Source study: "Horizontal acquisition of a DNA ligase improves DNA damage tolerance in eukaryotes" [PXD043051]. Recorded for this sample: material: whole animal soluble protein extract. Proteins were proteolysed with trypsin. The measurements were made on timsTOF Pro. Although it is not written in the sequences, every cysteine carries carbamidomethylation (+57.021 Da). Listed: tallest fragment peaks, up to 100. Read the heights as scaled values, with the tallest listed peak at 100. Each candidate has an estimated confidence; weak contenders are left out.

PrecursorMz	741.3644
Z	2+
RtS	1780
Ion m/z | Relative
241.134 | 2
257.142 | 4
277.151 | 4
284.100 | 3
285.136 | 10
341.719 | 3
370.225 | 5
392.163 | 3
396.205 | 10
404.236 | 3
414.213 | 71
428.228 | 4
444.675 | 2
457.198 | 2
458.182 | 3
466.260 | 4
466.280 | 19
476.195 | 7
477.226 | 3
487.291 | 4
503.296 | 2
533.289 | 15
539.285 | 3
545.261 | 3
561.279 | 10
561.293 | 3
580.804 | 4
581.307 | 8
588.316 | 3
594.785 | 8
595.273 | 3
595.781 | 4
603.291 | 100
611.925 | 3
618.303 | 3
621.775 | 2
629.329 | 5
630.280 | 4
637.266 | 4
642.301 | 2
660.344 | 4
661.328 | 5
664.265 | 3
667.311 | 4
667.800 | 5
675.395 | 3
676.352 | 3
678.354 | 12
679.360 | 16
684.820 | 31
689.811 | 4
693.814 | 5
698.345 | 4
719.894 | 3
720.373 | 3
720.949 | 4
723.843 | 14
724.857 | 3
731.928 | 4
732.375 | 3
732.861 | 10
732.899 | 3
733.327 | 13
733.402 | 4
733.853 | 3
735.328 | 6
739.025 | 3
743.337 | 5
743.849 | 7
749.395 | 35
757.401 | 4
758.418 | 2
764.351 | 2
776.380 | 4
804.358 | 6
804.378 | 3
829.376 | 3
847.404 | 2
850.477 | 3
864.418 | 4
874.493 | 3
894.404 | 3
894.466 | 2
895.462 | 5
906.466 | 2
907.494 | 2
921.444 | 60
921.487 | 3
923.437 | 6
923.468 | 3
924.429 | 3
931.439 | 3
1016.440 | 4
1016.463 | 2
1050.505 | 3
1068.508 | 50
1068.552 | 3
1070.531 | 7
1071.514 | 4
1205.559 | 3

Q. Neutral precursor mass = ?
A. 1480.714 Da, calculated as (m/z − 1.00728) × 2.

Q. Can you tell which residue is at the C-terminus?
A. Arginine, i.e. R.

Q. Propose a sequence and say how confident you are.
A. {"LYHFGDAPDYKR": 0.99}

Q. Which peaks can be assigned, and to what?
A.
277.15 b2
285.14 int HF
396.21 b3-H2O
414.21 b3
466.28 y3
533.29 a4
561.28 b4
581.31 y4
594.79 y10-NH3++
603.29 y10++
618.30 b5
660.34 y5-H2O
661.33 y5-NH3
678.35 y5
684.82 y11++
732.38 y6-NH3
732.86 precursor-NH3++
733.33 b6
749.40 y6
804.36 b7
847.40 y7-NH3
864.42 y7
921.44 y8
1016.44 b9
1050.51 y9-H2O
1068.51 y9
1205.56 y10

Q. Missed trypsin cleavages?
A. 1; cleavage was missed after K11.

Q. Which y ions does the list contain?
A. y3, y4, y5, y6, y7, y8, y9, y10 and y11.

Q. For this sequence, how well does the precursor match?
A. The deviation from the calculated m/z of 741.3622 is +2.9 ppm.

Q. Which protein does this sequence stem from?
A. glutathione transferase (XAT740_LOCUS49248, A0A816BSQ1, Adineta ricciae), residues 36 to 47.